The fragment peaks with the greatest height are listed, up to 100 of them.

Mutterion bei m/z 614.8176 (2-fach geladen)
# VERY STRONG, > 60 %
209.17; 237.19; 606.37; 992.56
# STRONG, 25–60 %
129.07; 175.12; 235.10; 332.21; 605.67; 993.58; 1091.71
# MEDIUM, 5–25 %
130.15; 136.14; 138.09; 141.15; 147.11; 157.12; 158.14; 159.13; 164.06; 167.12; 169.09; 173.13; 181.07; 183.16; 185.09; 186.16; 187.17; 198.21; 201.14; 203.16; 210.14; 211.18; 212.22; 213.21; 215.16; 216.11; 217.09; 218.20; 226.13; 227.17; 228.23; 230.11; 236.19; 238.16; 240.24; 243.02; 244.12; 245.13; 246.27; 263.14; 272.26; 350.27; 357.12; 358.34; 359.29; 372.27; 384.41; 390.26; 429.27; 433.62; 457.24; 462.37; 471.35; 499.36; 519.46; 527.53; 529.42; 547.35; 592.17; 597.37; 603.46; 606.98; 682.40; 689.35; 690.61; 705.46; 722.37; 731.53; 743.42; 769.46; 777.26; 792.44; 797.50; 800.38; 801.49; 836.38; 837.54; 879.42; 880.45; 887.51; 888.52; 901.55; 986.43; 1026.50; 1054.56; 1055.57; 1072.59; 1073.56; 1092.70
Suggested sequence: HVLSSNESSLR
Conf.: 0.99
PTMs: none | Molecular formula: C50H85N17O19 | Error: -0.1 ppm | Matched intensity: 36% | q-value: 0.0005 | Species: Homo sapiens | Measured neutral mass: 1227.621 Da
Annotation: {"992.56": "y9", "209.17": "a2", "237.19": "b2", "175.12": "y1", "993.58": "y9 M+1", "605.67": "prec-18^2", "1091.71": "y10", "332.21": "b3-18", "879.42": "y8", "1054.56": "b10", "1092.70": "y10 M+1", "157.12": "y1-18", "836.38": "b8-18", "1055.57": "b10 M+1", "880.45": "y8 M+1", "792.44": "y7", "462.37": "y4", "350.27": "b3", "705.46": "y6"}

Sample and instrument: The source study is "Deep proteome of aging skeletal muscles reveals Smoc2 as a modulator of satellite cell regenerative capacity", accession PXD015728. This sample is of Homo sapiens origin. Digested with trypsin. Measurements were performed with Orbitrap Fusion Lumos as the instrument. Fragment tolerance: 0.5 m/z.